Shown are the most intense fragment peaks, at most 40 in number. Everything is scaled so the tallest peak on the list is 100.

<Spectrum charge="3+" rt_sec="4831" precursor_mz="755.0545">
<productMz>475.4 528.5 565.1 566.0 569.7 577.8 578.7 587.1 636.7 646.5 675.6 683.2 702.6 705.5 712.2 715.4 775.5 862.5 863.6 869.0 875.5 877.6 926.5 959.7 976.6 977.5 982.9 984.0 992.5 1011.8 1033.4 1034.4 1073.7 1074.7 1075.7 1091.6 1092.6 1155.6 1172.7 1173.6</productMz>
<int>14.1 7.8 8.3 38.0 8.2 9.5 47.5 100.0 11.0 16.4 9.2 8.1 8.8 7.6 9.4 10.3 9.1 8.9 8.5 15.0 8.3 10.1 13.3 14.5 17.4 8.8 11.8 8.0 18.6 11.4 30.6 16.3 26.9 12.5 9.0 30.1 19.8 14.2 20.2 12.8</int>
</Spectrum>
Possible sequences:
- VVTIDGYEDVPVNSEK[Carbamyl]SLQK (prob. 0.90)
Chemical formula: C98H159N25O36 | Calculated monoisotopic mass: 2262.1380 Da | Precursor error: +1.6 ppm | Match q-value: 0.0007 | Precursor neutral mass: 2262.142 Da | Stretches of unproven order: T3-D5, G6-E8, P11-V12, S17-K20
Labelled peaks:
475.4	y4
646.5	y5
775.5	y6
862.5	y7
976.6	y8
1172.7	y10
587.1	y10 2+
636.7	y11 2+
1033.4	y18 2+
528.5	b5
877.6	b8
992.5	b9
1091.6	b10
1155.6	y10-NH3
1073.7	y19-H2O 2+ or b10-H2O
977.5	y8 isotope
1092.6	b10 isotope
1173.6	y10 isotope

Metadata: The study covers Triticum aestivum and [Pennisetum] glaucum subsp. monodii. Sample conditions: extract: total protein, SDS-PAGE pre-fractionated, in-gel tryptic digest. Proteolysis: trypsin. The peptide ions were fragmented by CID; the mass spectrometer was LTQ Orbitrap Elite. MS2 resolution: low (0.5 m/z tolerance).